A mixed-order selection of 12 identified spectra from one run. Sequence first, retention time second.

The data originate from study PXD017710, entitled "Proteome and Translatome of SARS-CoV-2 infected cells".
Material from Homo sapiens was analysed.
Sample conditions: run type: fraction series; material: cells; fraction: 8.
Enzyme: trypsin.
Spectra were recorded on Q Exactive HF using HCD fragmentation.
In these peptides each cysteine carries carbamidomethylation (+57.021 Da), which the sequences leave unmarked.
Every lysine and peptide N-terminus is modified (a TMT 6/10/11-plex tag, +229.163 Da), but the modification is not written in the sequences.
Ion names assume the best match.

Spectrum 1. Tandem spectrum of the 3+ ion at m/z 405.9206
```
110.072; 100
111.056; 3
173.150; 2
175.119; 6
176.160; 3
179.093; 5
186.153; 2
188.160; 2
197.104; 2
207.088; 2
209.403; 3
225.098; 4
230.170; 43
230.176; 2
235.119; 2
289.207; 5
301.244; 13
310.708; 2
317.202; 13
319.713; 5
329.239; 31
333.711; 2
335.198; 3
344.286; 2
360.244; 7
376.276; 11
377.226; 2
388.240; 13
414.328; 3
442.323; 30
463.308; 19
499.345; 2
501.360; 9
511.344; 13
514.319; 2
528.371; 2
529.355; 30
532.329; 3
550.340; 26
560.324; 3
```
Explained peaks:
immonium H 110.072
SH-CO internal 197.104
SH-H2O internal 207.088
SH internal 225.098
cleaved tag 230.170
a1 301.244
b1 329.239
b4²⁺ 333.711
y4-H2O²⁺ 335.198
y1 376.276
b5²⁺ 377.226
a2 414.328
b2 442.323
y2 463.308
a3 501.360
b3-H2O 511.344
b3 529.355
y3-H2O 532.329
y3 550.340
Putative peptide: VLSHSSK
Confidence: firm
Competing matches: n/a
Eluted at 17.2 min

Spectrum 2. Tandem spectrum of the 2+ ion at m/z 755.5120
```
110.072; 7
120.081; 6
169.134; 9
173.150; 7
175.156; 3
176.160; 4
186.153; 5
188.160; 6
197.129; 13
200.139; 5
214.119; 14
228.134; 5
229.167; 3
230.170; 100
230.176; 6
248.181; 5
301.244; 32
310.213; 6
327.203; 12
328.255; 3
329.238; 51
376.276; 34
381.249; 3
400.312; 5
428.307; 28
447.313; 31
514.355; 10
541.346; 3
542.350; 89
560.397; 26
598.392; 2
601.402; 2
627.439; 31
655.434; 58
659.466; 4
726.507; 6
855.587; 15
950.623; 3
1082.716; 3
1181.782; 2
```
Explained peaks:
VP-CO internal 169.134
VP internal 197.129
NI-CO internal 200.139
VN internal 214.119
NI internal 228.134
cleaved tag 230.170
a1 301.244
IVP internal 310.213
VNI internal 327.203
b1 329.238
y1 376.276
PVIA internal 381.249
a2 400.312
b2 428.307
y2 447.313
a3 514.355
b3 542.350
y3 560.397
a4 627.439
b4 655.434
y4 659.466
y6 855.587
b7 950.623
y8 1082.716
y9 1181.782
Putative peptide: VVNIVPVIAK
Confidence: firm
Competing matches: n/a
Eluted at 109.8 min

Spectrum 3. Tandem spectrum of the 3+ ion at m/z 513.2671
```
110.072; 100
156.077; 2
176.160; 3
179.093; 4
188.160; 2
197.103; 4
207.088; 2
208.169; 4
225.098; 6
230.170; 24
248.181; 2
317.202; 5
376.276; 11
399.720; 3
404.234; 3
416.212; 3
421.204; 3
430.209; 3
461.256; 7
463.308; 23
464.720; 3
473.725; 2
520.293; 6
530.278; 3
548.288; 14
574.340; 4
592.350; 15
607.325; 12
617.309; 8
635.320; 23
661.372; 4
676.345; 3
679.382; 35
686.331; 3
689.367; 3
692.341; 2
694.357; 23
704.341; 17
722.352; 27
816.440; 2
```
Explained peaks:
immonium H 110.072
SH-CO internal 197.103
SH-H2O internal 207.088
SH internal 225.098
cleaved tag 230.170
b1 317.202
y1 376.276
y5-H2O²⁺ 399.720
b2 404.234
b7-H2O²⁺ 421.204
b7²⁺ 430.209
b3 461.256
y2 463.308
b8-H2O²⁺ 464.720
b8²⁺ 473.725
a4 520.293
b4-H2O 530.278
b4 548.288
y3-H2O 574.340
y3 592.350
a5 607.325
b5-H2O 617.309
b5 635.320
y4-H2O 661.372
y4 679.382
a6 694.357
b6-H2O 704.341
b6 722.352
y5 816.440
Putative peptide: SSGSSSHSESK
Confidence: firm
Competing matches: n/a
Eluted at 8.6 min

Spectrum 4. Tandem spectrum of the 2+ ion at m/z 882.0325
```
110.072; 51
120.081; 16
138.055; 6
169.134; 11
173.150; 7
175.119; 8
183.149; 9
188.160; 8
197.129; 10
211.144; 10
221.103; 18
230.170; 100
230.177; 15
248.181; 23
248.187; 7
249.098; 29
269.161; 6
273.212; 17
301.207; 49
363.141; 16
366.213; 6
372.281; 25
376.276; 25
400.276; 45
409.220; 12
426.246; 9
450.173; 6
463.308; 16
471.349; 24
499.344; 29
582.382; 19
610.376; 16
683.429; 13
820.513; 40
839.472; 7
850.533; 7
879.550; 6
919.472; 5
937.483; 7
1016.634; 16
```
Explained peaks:
immonium F 120.081
PV-CO internal 169.134
PL-CO internal 183.149
PV internal 197.129
PL internal 211.144
cleaved tag 230.170
a1 273.212
b1 301.207
a2 372.281
y1 376.276
b2 400.276
y2 463.308
a3 471.349
b3 499.344
b4-CH4SO 582.382
y3 610.376
b5-CH4SO 683.429
y5 820.513
b7-CH4SO 879.550
y7 1016.634
Putative peptide: AVVM[+15.9949]TPVPLFSK
Confidence: firm
Competing matches: n/a
Eluted at 107.5 min

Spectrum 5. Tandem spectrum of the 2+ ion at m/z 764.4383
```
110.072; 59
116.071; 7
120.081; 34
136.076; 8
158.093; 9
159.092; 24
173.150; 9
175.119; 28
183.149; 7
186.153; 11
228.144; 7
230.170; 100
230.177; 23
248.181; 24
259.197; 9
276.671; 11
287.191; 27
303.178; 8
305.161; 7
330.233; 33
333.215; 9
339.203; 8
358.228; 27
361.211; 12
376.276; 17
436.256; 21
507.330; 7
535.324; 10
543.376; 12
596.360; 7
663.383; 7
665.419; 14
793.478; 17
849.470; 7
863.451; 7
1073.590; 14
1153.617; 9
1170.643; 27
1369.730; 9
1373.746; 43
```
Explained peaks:
immonium F 120.081
y1-NH3 158.093
immonium W 159.092
y1 175.119
cleaved tag 230.170
a1 259.197
b1 287.191
y2-NH3 305.161
a2 330.233
PLQ internal 339.203
b2 358.228
PPLQ internal 436.256
PPLQV internal 535.324
PPLQVQ internal 663.383
b5 665.419
b6 793.478
y6 863.451
y8 1073.590
y9-NH3 1153.617
y9 1170.643
Putative peptide: GAPPLQVQWFR
Confidence: firm
Competing matches: n/a
Eluted at 100.2 min

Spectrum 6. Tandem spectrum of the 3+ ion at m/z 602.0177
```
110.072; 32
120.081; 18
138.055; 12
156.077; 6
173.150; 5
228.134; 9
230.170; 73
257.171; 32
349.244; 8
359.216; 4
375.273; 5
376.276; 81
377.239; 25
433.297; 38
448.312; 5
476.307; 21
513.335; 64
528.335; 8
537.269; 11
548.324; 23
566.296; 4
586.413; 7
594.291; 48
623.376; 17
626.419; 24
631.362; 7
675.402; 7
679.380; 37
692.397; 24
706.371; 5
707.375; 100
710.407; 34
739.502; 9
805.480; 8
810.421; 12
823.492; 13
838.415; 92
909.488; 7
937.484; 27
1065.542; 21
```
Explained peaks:
immonium H 110.072
immonium F 120.081
VQ internal 228.134
cleaved tag 230.170
y2²⁺ 257.171
a1 349.244
y1 376.276
b1 377.239
y2 513.335
b2 537.269
a3 566.296
b3 594.291
y3 626.419
a4 679.380
b10-NH3²⁺ 706.371
b4 707.375
y4 739.502
a5 810.421
b5 838.415
a6 909.488
b6 937.484
b7 1065.542
Putative peptide: FCGLMVQLLHK
Confidence: firm
Competing matches: n/a
Eluted at 122.1 min

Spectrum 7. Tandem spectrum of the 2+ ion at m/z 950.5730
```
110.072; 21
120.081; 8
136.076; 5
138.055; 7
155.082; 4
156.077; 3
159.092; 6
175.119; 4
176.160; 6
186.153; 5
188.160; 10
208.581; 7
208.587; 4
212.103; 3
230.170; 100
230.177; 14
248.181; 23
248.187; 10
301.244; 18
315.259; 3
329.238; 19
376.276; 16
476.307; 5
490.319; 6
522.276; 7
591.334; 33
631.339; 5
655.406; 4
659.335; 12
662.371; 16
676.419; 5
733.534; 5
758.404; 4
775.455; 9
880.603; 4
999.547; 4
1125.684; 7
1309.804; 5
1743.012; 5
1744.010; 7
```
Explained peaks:
immonium F 120.081
cleaved tag 230.170
a1 301.244
b1 329.238
y1 376.276
b2 476.307
b3 591.334
y7²⁺ 655.406
b4 662.371
y2 733.534
b5 775.455
y3 880.603
y5 1125.684
y7 1309.804
Putative peptide: VFDAIMNFKK
Confidence: firm
Competing matches: n/a
Eluted at 115.1 min

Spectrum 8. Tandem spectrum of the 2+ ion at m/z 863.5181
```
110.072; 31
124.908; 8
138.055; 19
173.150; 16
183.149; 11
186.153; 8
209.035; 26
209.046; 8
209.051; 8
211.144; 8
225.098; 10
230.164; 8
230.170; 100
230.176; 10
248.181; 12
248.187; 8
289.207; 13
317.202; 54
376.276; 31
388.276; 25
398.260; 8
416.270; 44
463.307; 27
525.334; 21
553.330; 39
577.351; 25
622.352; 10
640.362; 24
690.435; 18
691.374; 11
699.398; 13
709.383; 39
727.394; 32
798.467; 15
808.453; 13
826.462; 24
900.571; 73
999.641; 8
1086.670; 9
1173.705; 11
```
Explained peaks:
immonium H 110.072
PL-CO internal 183.149
PL internal 211.144
HS internal 225.098
cleaved tag 230.170
a1 289.207
b1 317.202
y1 376.276
a2 388.276
b2-H2O 398.260
b2 416.270
y2 463.307
a3 525.334
b3 553.330
y3 577.351
b4-H2O 622.352
b4 640.362
y4 690.435
a5 699.398
b5-H2O 709.383
b5 727.394
a6 798.467
b6-H2O 808.453
b6 826.462
y6 900.571
y7 999.641
y8 1086.670
y9 1173.705
Putative peptide: SVHSSVPLLNSK
Confidence: firm
Competing matches: n/a
Eluted at 55.2 min

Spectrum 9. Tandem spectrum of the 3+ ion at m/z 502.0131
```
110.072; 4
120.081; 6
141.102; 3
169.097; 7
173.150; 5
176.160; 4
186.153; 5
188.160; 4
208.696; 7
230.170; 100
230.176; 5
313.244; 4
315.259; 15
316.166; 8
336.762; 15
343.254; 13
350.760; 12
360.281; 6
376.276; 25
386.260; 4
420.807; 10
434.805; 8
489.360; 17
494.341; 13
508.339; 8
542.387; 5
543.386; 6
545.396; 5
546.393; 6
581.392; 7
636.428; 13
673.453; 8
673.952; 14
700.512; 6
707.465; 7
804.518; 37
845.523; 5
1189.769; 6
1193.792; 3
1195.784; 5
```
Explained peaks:
immonium F 120.081
cleaved tag 230.170
a1 315.259
PAF internal 316.166
b1 343.254
b2²⁺ 350.760
y1 376.276
b4²⁺ 434.805
y2 489.360
b5²⁺ 508.339
y6²⁺ 581.392
y3 636.428
b2 700.512
y4 707.465
y5 804.518
Putative peptide: LKPAFIK
Confidence: good
Competing matches: n/a
Eluted at 69.5 min

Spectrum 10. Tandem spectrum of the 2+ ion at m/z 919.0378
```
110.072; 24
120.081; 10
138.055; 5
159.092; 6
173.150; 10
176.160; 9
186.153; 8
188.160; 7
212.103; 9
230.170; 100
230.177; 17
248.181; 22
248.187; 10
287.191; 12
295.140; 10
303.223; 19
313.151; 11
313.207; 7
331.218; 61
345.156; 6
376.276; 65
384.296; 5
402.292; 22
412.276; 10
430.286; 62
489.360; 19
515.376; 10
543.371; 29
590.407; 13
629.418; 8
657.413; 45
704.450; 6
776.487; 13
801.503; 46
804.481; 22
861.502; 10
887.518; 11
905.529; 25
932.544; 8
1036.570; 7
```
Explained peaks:
immonium F 120.081
PN internal 212.103
cleaved tag 230.170
PNT-H2O internal 295.140
a1 303.223
PNT internal 313.151
b1 331.218
y1 376.276
a2 402.292
b2-H2O 412.276
b2 430.286
y2 489.360
a3 515.376
b3 543.371
y3 590.407
a4 629.418
b4 657.413
y4 704.450
a5 776.487
y5 801.503
b5 804.481
b6-H2O 887.518
b6 905.529
y6 932.544
b7 1036.570
Putative peptide: TVINFTMPNTIK
Confidence: firm
Competing matches: n/a
Eluted at 107.9 min

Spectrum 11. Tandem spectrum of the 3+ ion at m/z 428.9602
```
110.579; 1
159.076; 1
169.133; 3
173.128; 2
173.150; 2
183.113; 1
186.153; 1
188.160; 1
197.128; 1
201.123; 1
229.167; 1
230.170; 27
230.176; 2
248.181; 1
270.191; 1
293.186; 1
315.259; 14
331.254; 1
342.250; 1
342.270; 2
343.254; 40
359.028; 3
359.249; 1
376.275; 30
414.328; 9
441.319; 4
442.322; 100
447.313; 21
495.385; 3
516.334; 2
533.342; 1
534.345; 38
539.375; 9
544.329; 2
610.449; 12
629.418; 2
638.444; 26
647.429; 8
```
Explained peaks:
SA internal 159.076
VP-CO internal 169.133
LS-CO internal 173.128
LS-H2O internal 183.113
VP internal 197.128
LS internal 201.123
cleaved tag 230.170
a1 315.259
b1 343.254
y1-NH3 359.249
y1 376.275
a2 414.328
b2 442.322
y2 447.313
y3-H2O 516.334
y3 534.345
b3 539.375
a4 610.449
y4-H2O 629.418
b4 638.444
y4 647.429
Putative peptide: LVPVLSAK
Confidence: firm
Competing matches: n/a
Eluted at 90.0 min

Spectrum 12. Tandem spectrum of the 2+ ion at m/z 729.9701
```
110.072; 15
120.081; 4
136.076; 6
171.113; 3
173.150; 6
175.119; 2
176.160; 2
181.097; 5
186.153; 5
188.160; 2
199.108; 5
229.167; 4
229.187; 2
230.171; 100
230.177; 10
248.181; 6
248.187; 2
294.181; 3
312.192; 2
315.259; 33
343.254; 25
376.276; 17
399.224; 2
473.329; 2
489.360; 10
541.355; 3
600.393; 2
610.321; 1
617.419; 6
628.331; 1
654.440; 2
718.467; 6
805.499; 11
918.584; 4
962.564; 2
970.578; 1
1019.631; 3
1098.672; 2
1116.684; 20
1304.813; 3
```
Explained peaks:
PT-CO internal 171.113
PT-H2O internal 181.097
PT internal 199.108
cleaved tag 230.171
PTI-H2O internal 294.181
PTI internal 312.192
a1 315.259
b1 343.254
y1 376.276
PTIS internal 399.224
y2 489.360
b3 541.355
y3-NH3 600.393
y3 617.419
PTISTQ internal 628.331
b4 654.440
y4 718.467
y5 805.499
y6 918.584
b7 970.578
y7 1019.631
y8-H2O 1098.672
y8 1116.684
Putative peptide: IPTISTQLK
Confidence: firm
Competing matches: n/a
Eluted at 84.5 min